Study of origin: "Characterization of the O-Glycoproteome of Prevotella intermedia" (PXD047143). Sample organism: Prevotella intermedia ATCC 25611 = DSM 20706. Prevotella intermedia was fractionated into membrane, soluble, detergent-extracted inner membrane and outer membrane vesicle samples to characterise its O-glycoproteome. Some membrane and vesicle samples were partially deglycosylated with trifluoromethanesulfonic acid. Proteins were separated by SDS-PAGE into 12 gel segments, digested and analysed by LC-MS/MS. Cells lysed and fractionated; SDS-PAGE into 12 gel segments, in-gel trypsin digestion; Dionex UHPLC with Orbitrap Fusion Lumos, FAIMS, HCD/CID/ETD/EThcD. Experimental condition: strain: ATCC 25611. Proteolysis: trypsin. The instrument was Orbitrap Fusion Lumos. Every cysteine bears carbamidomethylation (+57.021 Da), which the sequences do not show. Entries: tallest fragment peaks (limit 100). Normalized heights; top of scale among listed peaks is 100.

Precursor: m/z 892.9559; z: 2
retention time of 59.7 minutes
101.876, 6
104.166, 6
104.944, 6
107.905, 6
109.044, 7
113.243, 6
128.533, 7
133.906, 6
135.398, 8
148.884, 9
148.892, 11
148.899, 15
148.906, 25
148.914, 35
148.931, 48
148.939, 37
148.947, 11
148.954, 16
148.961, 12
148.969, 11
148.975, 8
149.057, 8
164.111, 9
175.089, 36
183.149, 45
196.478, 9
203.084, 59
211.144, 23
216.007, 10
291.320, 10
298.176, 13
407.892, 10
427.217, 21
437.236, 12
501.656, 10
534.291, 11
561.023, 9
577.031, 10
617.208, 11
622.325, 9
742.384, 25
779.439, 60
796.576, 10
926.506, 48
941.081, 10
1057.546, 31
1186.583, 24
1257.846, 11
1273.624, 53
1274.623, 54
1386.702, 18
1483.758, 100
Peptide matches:
- AMVPLSEMFGYVTALR (confidence 99%)
Share of listed intensity explained: 57%
Bonds covered: 8 of 15
Protein's organism: Prevotella intermedia
What each peak is:
  175.089 a2+
  183.149 PL-CO internal
  203.084 b2+
  211.144 PL internal
  298.176 PLS internal
  427.217 PLSE internal
  742.384 y13++
  779.439 y7+
  926.506 y8+
  1057.546 y9+
  1186.583 y10+
  1273.624 y11+
  1274.623 y11+ iso1
  1386.702 y12+
  1483.758 y13+